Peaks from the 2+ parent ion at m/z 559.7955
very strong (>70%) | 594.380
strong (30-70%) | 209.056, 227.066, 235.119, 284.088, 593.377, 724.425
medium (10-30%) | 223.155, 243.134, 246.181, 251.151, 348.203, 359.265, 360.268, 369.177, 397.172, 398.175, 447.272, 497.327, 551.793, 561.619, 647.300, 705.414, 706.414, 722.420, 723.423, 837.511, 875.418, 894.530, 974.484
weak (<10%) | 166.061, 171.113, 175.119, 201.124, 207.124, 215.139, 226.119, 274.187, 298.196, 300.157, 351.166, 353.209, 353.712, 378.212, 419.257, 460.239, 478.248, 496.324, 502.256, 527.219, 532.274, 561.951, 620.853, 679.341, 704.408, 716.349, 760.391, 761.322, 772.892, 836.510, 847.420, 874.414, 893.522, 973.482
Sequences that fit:
1) EN(-nh3)GLEPHLVK (medium)
Measured neutral mass: 1117.576 Da
Peaks accounted for: 246.181 is y2 +VK; 359.265 is y3 +L; 496.324 is y4 +H; 593.377 is y5 +P; 722.420 is y6 +E; 227.066 is b2 +EN(-nh3); 284.088 is b3 +G; 397.172 is b4 +L; 704.408 is y6-H2O; 209.056 is b2-H2O; 369.177 is a4; 300.157 is GLE internal; 348.203 is PHL internal; 447.272 is PHLV internal

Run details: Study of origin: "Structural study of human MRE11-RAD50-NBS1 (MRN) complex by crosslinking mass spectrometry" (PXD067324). Sample species: Homo sapiens. Sample conditions: material: purified recombinant MRN complex with ATM and DNA; strain: Expi293F (expression host); treatment: BS3 crosslinking with 80 bp dsDNA, ATP and ATM; extract: in-gel trypsin digest. Protein digestion was performed with trypsin. Tandem mass spectra were obtained on Orbitrap Exploris 480. Where isotope peaks gave a fragment's charge, it was converted to its singly charged m/z.